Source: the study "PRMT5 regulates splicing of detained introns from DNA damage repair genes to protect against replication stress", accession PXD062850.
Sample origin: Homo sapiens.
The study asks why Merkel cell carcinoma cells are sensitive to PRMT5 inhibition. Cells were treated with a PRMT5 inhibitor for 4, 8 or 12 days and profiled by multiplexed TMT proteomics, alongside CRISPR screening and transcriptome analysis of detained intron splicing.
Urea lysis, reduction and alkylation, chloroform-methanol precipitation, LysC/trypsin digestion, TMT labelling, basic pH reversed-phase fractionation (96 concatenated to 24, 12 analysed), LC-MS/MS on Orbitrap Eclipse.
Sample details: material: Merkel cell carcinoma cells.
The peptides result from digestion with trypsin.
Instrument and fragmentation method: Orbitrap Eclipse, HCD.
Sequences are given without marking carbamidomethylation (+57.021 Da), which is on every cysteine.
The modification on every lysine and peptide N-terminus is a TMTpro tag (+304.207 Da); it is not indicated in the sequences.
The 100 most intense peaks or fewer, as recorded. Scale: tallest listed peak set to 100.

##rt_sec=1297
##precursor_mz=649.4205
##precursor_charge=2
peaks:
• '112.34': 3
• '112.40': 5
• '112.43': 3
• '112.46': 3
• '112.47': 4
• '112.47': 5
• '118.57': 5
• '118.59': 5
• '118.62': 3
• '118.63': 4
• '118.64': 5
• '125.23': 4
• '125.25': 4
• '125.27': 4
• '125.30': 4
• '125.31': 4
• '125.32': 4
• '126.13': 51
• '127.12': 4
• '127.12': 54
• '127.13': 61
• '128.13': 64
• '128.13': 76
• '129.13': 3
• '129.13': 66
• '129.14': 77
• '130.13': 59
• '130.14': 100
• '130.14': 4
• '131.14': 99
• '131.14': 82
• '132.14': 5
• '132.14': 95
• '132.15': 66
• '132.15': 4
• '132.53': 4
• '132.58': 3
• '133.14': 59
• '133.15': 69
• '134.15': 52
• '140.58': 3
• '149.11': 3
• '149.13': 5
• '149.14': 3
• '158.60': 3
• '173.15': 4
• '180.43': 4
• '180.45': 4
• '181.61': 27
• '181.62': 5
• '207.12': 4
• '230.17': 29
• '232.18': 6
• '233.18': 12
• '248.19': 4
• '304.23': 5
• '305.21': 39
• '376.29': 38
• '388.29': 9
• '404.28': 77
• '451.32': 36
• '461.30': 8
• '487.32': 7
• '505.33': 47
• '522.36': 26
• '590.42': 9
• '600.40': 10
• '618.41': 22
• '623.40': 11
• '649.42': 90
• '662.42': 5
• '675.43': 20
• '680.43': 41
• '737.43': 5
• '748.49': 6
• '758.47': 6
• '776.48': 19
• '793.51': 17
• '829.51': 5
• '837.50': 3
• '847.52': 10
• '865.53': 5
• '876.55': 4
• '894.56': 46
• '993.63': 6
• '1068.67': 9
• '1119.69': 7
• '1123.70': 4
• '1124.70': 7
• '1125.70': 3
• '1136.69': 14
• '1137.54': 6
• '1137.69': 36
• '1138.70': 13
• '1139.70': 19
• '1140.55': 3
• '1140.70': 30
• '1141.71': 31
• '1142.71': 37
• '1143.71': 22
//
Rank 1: VTLGTAK
Match probability: 99%
Modified residues: only the fixed ones
Molecular formula: C46[13C]14H106N10[15N]4O16
Precursor mass error: +0.2 ppm
Explained intensity: 79%
Bond coverage: 6 of 6
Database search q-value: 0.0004
Source protein: Stonin-2 (STON2, Q8WXE9)
Precursor neutral mass: 1296.826 Da
Residues whose order the peaks leave open: none
Labelled peaks: [(130.14, "reporter ion"), (131.14, "reporter ion"), (132.14, "reporter ion"), (649.42, "precursor^2"), (131.14, "reporter ion"), (129.14, "reporter ion"), (404.28, "b1"), (128.13, "reporter ion"), (133.15, "reporter ion"), (129.13, "reporter ion"), (132.15, "reporter ion"), (128.13, "reporter ion"), (127.13, "reporter ion"), (130.13, "reporter ion"), (133.14, "reporter ion"), (127.12, "reporter ion"), (134.15, "reporter ion"), (126.13, "reporter ion"), (505.33, "b2"), (894.56, "y6"), (680.43, "y4"), (305.21, "whole tag"), (376.29, "a1"), (451.32, "y1"), (522.36, "y2"), (618.41, "b3"), (675.43, "b4"), (776.48, "b5"), (793.51, "y5"), (623.40, "y3"), (847.52, "b6"), (600.40, "b3-H2O"), (590.42, "a3"), (487.32, "b2-H2O"), (748.49, "a5"), (758.47, "b5-H2O"), (662.42, "y4-H2O"), (829.51, "b6-H2O"), (132.14, "reporter ion"), (876.55, "y6-H2O"), (127.12, "reporter ion"), (130.14, "reporter ion"), (132.15, "reporter ion"), (129.13, "reporter ion")]